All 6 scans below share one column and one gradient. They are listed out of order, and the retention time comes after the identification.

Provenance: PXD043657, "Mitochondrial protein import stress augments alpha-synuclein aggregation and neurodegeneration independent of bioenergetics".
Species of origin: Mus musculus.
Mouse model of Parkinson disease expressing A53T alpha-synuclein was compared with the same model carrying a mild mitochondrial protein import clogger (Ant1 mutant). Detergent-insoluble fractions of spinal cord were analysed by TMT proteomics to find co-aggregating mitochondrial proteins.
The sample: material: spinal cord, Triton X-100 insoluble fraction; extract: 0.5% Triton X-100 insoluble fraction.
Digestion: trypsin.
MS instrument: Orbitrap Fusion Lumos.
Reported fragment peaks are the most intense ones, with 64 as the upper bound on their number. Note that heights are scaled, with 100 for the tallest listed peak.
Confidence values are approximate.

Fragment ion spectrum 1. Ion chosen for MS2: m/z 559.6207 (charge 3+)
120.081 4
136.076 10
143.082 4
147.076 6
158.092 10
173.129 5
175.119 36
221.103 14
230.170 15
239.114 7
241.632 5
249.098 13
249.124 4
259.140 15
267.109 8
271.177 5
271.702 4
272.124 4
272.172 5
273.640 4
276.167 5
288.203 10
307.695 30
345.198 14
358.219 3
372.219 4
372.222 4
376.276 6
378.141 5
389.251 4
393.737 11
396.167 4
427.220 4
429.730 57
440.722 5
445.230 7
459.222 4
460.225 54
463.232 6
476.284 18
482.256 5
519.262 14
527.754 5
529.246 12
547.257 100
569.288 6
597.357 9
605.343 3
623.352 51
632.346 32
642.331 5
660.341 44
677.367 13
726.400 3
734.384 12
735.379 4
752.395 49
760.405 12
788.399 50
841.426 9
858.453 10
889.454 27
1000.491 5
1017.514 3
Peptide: [TMT6plex]-DN[Deamidated]SIQHEFSLTR (prob. 99%)
Fragment matches:
- 120.081: Imm-F
- 158.092: y1-NH3
- 175.119: y1
- 230.170: tag ion
- 239.114: internal HE-CO
- 249.098: internal HE-H2O
- 259.140: y2-NH3
- 267.109: internal HE
- 276.167: y2
- 345.198: b1
- 372.222: y3-NH3
- 389.251: y3
- 445.230: y7^2+
- 460.225: b2
- 463.232: b6^2+
- 476.284: y4
- 519.262: a3
- 527.754: b7^2+
- 529.246: b3-H2O
- 547.257: b3
- 605.343: y5-H2O
- 623.352: y5
- 632.346: a4
- 642.331: b4-H2O
- 660.341: b4
- 734.384: y6-H2O
- 752.395: y6
- 760.405: a5
- 788.399: b5
- 889.454: y7
- 1000.491: y8-NH3
- 1017.514: y8
RT (min): 79.5

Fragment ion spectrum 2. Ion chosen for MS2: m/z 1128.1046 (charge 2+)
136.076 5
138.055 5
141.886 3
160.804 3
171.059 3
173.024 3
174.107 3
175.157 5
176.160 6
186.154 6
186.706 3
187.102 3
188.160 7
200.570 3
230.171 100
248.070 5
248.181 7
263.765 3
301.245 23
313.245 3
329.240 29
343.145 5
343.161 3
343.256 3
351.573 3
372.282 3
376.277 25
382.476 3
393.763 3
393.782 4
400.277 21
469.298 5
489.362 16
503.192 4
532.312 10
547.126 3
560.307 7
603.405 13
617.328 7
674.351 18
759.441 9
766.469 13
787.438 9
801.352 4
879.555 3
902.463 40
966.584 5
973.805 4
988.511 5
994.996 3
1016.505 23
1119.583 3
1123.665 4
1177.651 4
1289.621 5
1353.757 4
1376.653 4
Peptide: [TMT6plex]-VAC[Carbamidomethyl]GGLDNIC[Carbamidomethyl]SIYNLK[TMT6plex] (prob. 99%)
Fragment matches:
- 136.076: Imm-Y
- 230.171: tag ion
- 248.070: internal C[Carbamidomethyl]S
- 301.245: a1
- 329.240: b1
- 343.161: internal LDN
- 372.282: a2
- 376.277: y1
- 400.277: b2
- 489.362: y2
- 503.192: internal DNIC[Carbamidomethyl]
- 532.312: a3
- 560.307: b3
- 603.405: y3
- 617.328: b4
- 674.351: b5
- 759.441: a6
- 766.469: y4
- 787.438: b6
- 879.555: y5
- 902.463: b7
- 966.584: y6
- 988.511: a8
- 1016.505: b8
- 1119.583: precursor-NH3^2+
- 1289.621: b10
- 1376.653: b11
RT (min): 109.3

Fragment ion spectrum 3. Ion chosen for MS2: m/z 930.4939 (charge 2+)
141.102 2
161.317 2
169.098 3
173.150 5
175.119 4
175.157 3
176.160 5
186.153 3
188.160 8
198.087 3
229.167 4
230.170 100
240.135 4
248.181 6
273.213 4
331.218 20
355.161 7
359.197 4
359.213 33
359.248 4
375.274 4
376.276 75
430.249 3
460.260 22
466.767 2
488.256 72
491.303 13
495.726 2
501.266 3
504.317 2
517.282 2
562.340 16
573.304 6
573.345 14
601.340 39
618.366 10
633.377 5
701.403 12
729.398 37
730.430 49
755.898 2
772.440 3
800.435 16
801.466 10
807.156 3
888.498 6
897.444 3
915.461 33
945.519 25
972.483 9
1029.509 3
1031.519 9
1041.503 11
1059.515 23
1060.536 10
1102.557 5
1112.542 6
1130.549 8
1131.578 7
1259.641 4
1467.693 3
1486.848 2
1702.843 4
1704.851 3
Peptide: [TMT6plex]-EELQAN[Deamidated]GSAPAADK[TMT6plex] (prob. 99%)
Fragment matches:
- 141.102: internal AP-CO
- 169.098: internal AP
- 230.170: tag ion
- 240.135: internal APA
- 331.218: a1
- 355.161: internal PAAD
- 359.213: b1
- 359.248: y1-NH3
- 376.276: y1
- 460.260: a2
- 488.256: b2
- 491.303: y2
- 562.340: y3
- 573.345: a3
- 601.340: b3
- 633.377: y4
- 701.403: a4
- 729.398: b4
- 730.430: y5
- 772.440: a5
- 800.435: b5
- 801.466: y6
- 888.498: y7
- 897.444: b6-H2O
- 915.461: b6
- 945.519: y8
- 972.483: b7
- 1031.519: a8
- 1041.503: b8-H2O
- 1059.515: b8
- 1102.557: a9
- 1112.542: b9-H2O
- 1130.549: b9
- 1131.578: y10
- 1259.641: y11
RT (min): 64.4

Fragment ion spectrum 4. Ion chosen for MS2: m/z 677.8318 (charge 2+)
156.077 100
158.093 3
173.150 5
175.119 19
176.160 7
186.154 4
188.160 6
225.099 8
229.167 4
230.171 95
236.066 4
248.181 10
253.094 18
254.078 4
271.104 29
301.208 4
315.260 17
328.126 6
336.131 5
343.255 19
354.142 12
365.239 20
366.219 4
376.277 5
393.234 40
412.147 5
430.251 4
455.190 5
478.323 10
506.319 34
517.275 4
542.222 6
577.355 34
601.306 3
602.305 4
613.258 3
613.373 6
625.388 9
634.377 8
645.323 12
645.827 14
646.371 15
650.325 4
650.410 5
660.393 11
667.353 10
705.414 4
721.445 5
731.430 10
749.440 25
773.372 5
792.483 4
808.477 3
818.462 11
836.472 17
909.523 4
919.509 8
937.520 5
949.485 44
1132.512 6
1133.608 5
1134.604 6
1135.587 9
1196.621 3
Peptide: [TMT6plex]-YLATASTM[Oxidation]DH (prob. 99%)
Fragment matches:
- 156.077: y1
- 230.171: tag ion
- 253.094: y2-H2O
- 271.104: y2
- 354.142: y3-CH4SO
- 365.239: a1
- 393.234: b1
- 455.190: y4-CH4SO
- 478.323: a2
- 506.319: b2
- 542.222: y5-CH4SO
- 577.355: b3
- 613.258: y6-CH4SO
- 645.827: precursor-CH4SO^2+
- 660.393: b4-H2O
- 721.445: a5
- 731.430: b5-H2O
- 749.440: b5
- 808.477: a6
- 818.462: b6-H2O
- 836.472: b6
- 909.523: a7
- 919.509: b7-H2O
- 937.520: b7
- 1135.587: b9-CH4SO
RT (min): 48.8

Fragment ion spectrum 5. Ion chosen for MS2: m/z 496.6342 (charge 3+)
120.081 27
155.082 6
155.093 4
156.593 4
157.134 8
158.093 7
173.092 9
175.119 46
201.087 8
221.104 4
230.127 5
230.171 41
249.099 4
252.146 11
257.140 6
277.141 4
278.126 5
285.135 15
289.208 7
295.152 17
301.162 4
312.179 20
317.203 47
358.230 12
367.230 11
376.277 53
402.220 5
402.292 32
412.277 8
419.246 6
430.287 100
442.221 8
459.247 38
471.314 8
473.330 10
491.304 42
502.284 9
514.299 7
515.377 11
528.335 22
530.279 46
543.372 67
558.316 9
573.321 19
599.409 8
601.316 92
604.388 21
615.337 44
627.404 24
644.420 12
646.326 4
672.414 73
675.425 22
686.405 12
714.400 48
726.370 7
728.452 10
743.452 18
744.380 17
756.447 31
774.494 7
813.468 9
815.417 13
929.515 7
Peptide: [TMT6plex]-N[Deamidated]GQALVALDK[TMT6plex] (prob. 98%)
Fragment matches:
- 230.171: tag ion
- 317.203: a1
- 376.277: y1
- 402.220: b2
- 491.304: y2
- 502.284: a3
- 530.279: b3
- 573.321: a4
- 601.316: b4
- 604.388: y3
- 675.425: y4
- 686.405: a5
- 714.400: b5
- 774.494: y5
- 813.468: b6
RT (min): 86.5

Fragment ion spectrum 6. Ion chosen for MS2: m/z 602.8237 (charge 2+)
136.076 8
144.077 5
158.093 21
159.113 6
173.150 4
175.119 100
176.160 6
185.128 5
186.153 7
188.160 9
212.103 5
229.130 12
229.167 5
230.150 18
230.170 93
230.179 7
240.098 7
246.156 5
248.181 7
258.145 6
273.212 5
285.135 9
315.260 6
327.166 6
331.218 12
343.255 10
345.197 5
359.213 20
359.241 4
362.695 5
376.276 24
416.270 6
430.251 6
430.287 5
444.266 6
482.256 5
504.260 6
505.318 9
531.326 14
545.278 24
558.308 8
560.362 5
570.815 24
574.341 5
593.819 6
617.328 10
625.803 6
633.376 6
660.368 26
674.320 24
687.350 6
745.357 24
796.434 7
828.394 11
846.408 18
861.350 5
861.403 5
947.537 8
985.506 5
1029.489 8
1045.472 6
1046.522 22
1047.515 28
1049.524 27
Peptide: [TMT6plex]-EADEATLAR (prob. 99%)
Fragment matches:
- 158.093: y1-NH3
- 175.119: y1
- 229.130: y2-NH3
- 230.170: tag ion
- 246.156: y2
- 331.218: a1
- 359.213: b1
- 359.241: y3
- 430.251: b2
- 531.326: y5
- 545.278: b3
- 593.819: precursor-H2O^2+
- 660.368: y6
- 674.320: b4
- 745.357: b5
- 828.394: b6-H2O
- 846.408: b6
RT (min): 34.7